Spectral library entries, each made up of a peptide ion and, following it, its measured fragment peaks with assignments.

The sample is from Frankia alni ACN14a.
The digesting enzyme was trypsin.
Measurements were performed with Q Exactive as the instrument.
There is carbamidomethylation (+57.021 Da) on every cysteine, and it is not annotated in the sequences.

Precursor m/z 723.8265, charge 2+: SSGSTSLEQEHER
pic 100.382 intensité 6
pic 147.076 intensité 24 "a2"
pic 157.061 intensité 11 "b2-H2O"
pic 175.071 intensité 37 "b2"
pic 175.119 intensité 48 "y1"
pic 214.083 intensité 36 "b3-H2O"
pic 232.093 intensité 11 "b3"
pic 273.122 intensité 7
pic 301.114 intensité 13 "b4-H2O"
pic 302.938 intensité 7
pic 304.161 intensité 21 "y2"
pic 319.124 intensité 9 "b4"
pic 384.151 intensité 12
pic 402.161 intensité 7 "b5-H2O"
pic 441.222 intensité 42 "y3"
pic 471.176 intensité 8
pic 514.246 intensité 7 "y8++"
pic 555.764 intensité 8 "y9-H2O++"
pic 556.266 intensité 8 "y9-H2O++ M+1"
pic 564.765 intensité 12 "y9++"
pic 570.263 intensité 34 "y4"
pic 608.281 intensité 10 "y10++"
pic 628.295 intensité 7
pic 636.794 intensité 26 "y11++"
pic 680.312 intensité 27 "y12++"
pic 698.324 intensité 62 "y5"
pic 705.817 intensité 8
pic 706.306 intensité 8
pic 715.887 intensité 26
pic 827.363 intensité 99 "y6"
pic 940.456 intensité 66 "y7"
pic 1027.477 intensité 100 "y8"
pic 1128.528 intensité 55 "y9"
pic 1272.581 intensité 25 "y11"
Assignment confidence: 99%

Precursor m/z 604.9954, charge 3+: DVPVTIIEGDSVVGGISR
pic 129.102 intensité 13
pic 130.065 intensité 17
pic 136.076 intensité 14
pic 143.118 intensité 11 "internal GI-CO"
pic 145.097 intensité 6
pic 157.133 intensité 13
pic 158.092 intensité 6 "y1-NH3"
pic 159.092 intensité 13
pic 169.134 intensité 16 "internal VP-CO"
pic 171.113 intensité 9 "internal GI"
pic 173.092 intensité 7
pic 173.129 intensité 9 "internal VT-CO"
pic 175.119 intensité 31 "y1"
pic 183.149 intensité 6
pic 185.128 intensité 5
pic 187.108 intensité 50 "a2"
pic 187.145 intensité 10 "internal TI-CO"
pic 191.118 intensité 6
pic 197.129 intensité 23 "internal VP"
pic 199.180 intensité 6
pic 200.140 intensité 6
pic 201.124 intensité 18 "internal VT"
pic 211.144 intensité 5
pic 215.103 intensité 10 "b2"
pic 215.139 intensité 12 "internal TI"
pic 229.120 intensité 5
pic 243.134 intensité 6 "internal IE"
pic 245.124 intensité 8 "y2-NH3"
pic 246.156 intensité 21
pic 262.151 intensité 6 "y2"
pic 268.164 intensité 7
pic 280.165 intensité 15 "internal PVT-H2O"
pic 298.176 intensité 18 "internal PVT"
pic 383.265 intensité 5
pic 393.251 intensité 8
pic 411.266 intensité 14
pic 432.257 intensité 20 "y4"
pic 489.278 intensité 100 "y5"
pic 521.285 intensité 6
pic 524.347 intensité 10 "internal PVTII"
pic 588.347 intensité 81 "y6"
pic 592.323 intensité 6
pic 607.349 intensité 6 "b6-H2O"
pic 618.306 intensité 7
pic 653.389 intensité 12 "internal PVTIIE"
pic 678.880 intensité 15
pic 687.419 intensité 8 "y7"
pic 736.395 intensité 6
pic 774.452 intensité 9 "y8"
pic 786.429 intensité 6
pic 806.399 intensité 6
pic 806.896 intensité 7
pic 825.435 intensité 7
pic 832.472 intensité 11
pic 849.914 intensité 6
pic 850.428 intensité 13
pic 894.457 intensité 16
pic 912.465 intensité 10
pic 946.494 intensité 12 "y10"
pic 952.500 intensité 7
pic 1010.009 intensité 7
pic 1010.511 intensité 10
pic 1075.539 intensité 12 "y11"
pic 1188.618 intensité 8 "y12"
Assignment confidence: 99%